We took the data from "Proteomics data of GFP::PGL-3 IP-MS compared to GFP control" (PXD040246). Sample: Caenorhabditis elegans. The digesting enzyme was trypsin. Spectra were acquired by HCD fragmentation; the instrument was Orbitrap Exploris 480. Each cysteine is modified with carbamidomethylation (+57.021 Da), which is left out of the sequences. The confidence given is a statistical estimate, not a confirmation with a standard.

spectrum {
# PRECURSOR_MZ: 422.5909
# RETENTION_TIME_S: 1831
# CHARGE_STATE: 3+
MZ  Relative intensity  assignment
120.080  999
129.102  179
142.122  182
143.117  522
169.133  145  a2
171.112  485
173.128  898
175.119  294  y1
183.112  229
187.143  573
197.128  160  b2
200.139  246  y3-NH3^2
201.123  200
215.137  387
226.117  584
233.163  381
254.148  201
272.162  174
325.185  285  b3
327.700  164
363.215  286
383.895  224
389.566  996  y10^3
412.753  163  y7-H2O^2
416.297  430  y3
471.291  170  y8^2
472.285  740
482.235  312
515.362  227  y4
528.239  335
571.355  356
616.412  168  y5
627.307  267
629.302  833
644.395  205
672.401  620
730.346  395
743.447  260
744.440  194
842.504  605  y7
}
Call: VPQVPETVLKR (99%)
Error: +0.4 ppm
Explained intensity: 26%
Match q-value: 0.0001
Source protein: Large ribosomal subunit protein uL30 (rpl-7, O01802)
Neutral mass: 1264.751 Da